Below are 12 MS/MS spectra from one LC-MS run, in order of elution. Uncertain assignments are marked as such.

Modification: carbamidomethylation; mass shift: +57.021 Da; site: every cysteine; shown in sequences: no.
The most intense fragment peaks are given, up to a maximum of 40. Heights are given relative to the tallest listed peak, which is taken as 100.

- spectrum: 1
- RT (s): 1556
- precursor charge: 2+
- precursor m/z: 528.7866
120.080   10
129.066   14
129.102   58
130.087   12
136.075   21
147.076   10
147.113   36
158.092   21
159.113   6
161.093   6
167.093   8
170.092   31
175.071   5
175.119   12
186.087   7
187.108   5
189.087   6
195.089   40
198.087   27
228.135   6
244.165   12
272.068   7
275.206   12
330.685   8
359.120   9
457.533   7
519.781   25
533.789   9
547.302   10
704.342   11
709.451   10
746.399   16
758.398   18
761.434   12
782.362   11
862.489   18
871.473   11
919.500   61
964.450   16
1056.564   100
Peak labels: 158.092 [y1-NH3] | 167.093 [a2] | 175.119 [y1] | 195.089 [b2] | 519.781 [parent-H2O^2] | 547.302 [y4] | 761.434 [y6] | 862.489 [y7] | 919.500 [y8] | 1056.564 [parent]
Possible identities:
* HGTTILCVR | 85%
PTMs: only the fixed ones | Chemical formula: C44H77N15O13S | Cleavages seen: 5 of 8 | Stretches of unproven order: T4-I5, L6-V8

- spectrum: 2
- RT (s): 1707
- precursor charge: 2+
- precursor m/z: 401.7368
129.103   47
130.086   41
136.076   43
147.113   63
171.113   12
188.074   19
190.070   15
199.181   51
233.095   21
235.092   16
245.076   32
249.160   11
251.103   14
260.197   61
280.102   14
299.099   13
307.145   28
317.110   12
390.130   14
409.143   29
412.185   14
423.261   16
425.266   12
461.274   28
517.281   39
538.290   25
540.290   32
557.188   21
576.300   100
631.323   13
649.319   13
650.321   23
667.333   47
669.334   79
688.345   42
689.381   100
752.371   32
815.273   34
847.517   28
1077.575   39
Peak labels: 129.103 [y1-H2O] | 130.086 [y1-NH3] | 147.113 [y1] | 199.181 [a2] | 260.197 [y2] | 299.099 [int(DNS-H2O)] | 317.110 [int(DNS)] | 461.274 [y4] | 576.300 [y5] | 689.381 [y6]
Possible identities:
* ILDNSLK | 90%
PTMs: none | Chemical formula: C35H63N9O12 | Cleavages seen: 5 of 6 | Stretches of unproven order: N4-S5

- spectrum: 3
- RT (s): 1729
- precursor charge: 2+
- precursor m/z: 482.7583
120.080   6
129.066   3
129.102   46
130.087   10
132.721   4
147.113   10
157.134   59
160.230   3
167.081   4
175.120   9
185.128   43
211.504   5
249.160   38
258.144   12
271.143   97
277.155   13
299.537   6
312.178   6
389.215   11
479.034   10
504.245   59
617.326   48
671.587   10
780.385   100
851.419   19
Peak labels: 129.102 [y1-H2O] | 130.087 [y1-NH3] | 147.113 [y1] | 157.134 [a2] | 185.128 [b2] | 249.160 [int(YI-CO)] | 258.144 [y2-NH3] | 277.155 [int(YI)] | 389.215 [y3] | 504.245 [y4] | 617.326 [y5] | 780.385 [y6] | 851.419 [y7]
Possible identities:
* LAYIDNQK | 99%
PTMs: none | Chemical formula: C43H69N11O14 | Cleavages seen: 6 of 7 | Stretches of unproven order: N6-Q7

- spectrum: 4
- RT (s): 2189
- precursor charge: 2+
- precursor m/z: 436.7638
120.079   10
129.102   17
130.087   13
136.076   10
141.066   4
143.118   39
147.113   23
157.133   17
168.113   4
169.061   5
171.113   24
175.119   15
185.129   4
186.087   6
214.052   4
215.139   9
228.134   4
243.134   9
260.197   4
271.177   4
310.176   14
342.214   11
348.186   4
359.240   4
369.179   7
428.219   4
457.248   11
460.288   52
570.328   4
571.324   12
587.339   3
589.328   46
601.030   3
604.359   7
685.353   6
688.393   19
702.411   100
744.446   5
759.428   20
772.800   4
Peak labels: 143.118 [a2] | 157.133 [int(AL-CO)] | 171.113 [b2] | 175.119 [y1] | 185.129 [int(AL)] | 215.139 [int(LE-CO)] | 243.134 [int(LE)] | 271.177 [y2-NH3] | 342.214 [y3-NH3] | 359.240 [y3] | 460.288 [y4] | 571.324 [y5-H2O] | 589.328 [y5] | 702.411 [y6]
Possible identities:
* AVLETALR | 90%
PTMs: none | Chemical formula: C38H69N11O12 | Cleavages seen: 5 of 7 | Stretches of unproven order: A1-V2, A6-L7

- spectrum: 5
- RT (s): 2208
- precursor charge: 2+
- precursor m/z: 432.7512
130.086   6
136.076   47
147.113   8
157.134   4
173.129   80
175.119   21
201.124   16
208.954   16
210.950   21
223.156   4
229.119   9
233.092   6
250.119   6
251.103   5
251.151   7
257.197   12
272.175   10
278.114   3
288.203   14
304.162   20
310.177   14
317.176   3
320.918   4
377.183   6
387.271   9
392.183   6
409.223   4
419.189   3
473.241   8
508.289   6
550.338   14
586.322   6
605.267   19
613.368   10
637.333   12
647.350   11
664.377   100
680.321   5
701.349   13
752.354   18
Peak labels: 136.076 [immonium Y] | 173.129 [a2] | 175.119 [y1] | 201.124 [b2] | 250.119 [int(NY-CO)] | 278.114 [int(NY)] | 288.203 [y2] | 377.183 [int(NYV)] | 387.271 [y3] | 550.338 [y4] | 647.350 [y5-NH3] | 664.377 [y5]
Possible identities:
* SINYVIR | 90%
PTMs: none | Chemical formula: C39H65N11O11 | Cleavages seen: 5 of 6 | Stretches of unproven order: S1-I2

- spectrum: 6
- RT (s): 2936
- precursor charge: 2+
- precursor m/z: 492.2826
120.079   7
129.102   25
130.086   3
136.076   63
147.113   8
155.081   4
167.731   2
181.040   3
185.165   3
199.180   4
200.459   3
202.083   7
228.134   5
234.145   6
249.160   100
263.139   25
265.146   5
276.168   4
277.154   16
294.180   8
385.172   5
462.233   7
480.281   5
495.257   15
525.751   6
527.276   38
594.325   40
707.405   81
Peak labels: 120.079 [immonium F] | 129.102 [y1-H2O] | 130.086 [y1-NH3] | 136.076 [immonium Y] | 147.113 [y1] | 202.083 [int(SN)] | 249.160 [a2] | 276.168 [y2-H2O] | 277.154 [b2] | 294.180 [y2] | 495.257 [y4] | 594.325 [y5] | 707.405 [y6]
Possible identities:
* YIIVSNFK | 90%
PTMs: none | Chemical formula: C48H74N10O12 | Cleavages seen: 5 of 7 | Stretches of unproven order: Y1-I2, S5-N6

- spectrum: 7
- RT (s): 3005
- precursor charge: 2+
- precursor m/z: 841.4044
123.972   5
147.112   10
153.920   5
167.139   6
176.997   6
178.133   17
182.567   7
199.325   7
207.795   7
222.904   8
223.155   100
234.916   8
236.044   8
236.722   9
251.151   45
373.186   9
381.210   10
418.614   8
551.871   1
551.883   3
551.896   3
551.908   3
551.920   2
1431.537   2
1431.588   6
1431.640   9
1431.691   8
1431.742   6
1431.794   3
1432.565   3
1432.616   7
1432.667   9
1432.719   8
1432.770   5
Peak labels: none made
Possible identities: unidentified

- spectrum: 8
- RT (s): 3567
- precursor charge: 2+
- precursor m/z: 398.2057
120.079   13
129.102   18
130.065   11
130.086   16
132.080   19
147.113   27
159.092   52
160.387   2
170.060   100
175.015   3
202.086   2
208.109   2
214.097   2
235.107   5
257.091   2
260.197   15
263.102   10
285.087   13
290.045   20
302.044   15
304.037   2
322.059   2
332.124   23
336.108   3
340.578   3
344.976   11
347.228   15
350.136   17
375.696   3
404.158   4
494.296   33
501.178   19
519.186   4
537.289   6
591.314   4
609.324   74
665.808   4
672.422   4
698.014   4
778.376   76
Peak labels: none made
Possible identities: unknown

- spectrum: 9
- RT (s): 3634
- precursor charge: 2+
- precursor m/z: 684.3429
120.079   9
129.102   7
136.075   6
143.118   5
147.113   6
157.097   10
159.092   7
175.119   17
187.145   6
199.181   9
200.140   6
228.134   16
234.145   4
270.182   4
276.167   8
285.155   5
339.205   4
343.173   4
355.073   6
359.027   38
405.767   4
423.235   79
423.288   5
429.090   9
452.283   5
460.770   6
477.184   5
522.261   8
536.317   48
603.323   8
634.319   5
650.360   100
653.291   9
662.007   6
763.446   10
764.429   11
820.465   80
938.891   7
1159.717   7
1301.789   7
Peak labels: none made
Possible identities: no peptide assigned

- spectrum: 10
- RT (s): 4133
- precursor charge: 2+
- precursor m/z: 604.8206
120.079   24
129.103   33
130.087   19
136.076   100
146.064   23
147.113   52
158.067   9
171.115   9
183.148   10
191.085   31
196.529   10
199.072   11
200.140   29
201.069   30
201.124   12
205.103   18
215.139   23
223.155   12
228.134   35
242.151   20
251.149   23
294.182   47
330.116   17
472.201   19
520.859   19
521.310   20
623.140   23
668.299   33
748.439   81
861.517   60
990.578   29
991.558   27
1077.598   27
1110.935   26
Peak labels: 120.079 [immonium F] | 129.103 [y1-H2O] | 130.087 [y1-NH3] | 147.113 [y1] | 191.085 [a2] | 200.140 [int(LN-CO)] | 201.069 [b2-H2O] | 228.134 [int(LN)] | 294.182 [y2] | 330.116 [b3-H2O] | 521.310 [y4] | 748.439 [y6] | 861.517 [y7] | 990.578 [y8] | 1077.598 [y9]
Possible identities:
* MSELNLNIFK | 99%
PTMs: none | Chemical formula: C54H89N13O16S | Cleavages seen: 7 of 9 | Stretches of unproven order: N5-L6, N7-I8

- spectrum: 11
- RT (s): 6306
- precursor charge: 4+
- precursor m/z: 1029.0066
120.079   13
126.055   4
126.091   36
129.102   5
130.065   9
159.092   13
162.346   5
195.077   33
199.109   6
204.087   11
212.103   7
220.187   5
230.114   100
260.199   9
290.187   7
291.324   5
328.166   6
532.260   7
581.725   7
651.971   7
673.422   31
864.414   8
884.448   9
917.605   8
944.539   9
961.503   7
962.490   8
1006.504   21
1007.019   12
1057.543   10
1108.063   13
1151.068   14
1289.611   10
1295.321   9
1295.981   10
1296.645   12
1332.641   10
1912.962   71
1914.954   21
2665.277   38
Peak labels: none made
Possible identities: none found

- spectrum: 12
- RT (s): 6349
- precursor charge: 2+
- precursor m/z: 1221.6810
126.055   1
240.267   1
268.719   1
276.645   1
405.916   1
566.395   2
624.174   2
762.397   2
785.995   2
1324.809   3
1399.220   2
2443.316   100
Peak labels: none made
Possible identities: no peptide assigned

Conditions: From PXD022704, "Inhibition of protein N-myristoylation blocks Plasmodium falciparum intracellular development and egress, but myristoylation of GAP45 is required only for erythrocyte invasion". Source species: Plasmodium falciparum 3D7. The sample: strain: 3D7; material: schizont-stage parasites (saponin-lysed infected erythrocytes); treatment: vehicle (DMSO); time: 11 hours labelling, 34 to 45 hours post-invasion; medium: RPMI 1640 with Albumax II; extract: YnMyr-labelled proteins, neutravidin enriched. Protein cleavage by trypsin. Mass spectrometer used: Q Exactive.